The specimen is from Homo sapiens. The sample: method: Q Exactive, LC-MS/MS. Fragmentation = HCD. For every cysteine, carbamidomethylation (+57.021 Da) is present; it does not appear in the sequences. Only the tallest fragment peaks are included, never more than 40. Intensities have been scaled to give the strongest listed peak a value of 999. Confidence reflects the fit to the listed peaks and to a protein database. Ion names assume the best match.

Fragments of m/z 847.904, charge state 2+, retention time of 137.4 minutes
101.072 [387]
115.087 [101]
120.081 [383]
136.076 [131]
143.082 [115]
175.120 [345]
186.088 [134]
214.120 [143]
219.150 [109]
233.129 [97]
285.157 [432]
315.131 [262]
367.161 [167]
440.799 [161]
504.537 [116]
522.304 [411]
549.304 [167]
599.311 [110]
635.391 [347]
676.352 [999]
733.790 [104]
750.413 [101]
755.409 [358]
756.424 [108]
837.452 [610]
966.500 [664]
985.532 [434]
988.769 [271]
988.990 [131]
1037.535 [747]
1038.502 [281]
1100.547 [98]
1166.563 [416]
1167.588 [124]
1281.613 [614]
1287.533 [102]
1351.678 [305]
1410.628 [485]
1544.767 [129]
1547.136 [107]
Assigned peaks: 175.120 [y(1) +R], 522.304 [y(4) +FSI], 635.391 [y(5) +I], 750.413 [y(6) +D], 837.452 [y(7) +S], 966.500 [y(8) +E], 1037.535 [y(9) +A], 1166.563 [y(10) +E], 1281.613 [y(11) +D], 1410.628 [y(12) +E], 285.157 [b(3) +VGQ], 186.088 [internal GQ], 315.131 [internal GQE], 101.072 [imm Q], 120.081 [imm F]
Peptide call: VGQEDEAESDIFSIR
Confidence: 0.99
PTMs: none | Formula: C71H111N19O29 | Matched intensity: 56% | Bonds covered: 10 of 14 | From protein: Complement component 1 Q subcomponent-binding protein, mitochondrial (C1QBP, Q07021) | Protein positions: 193-207 | Taxon: Homo sapiens | Observed mass: 1693.793 Da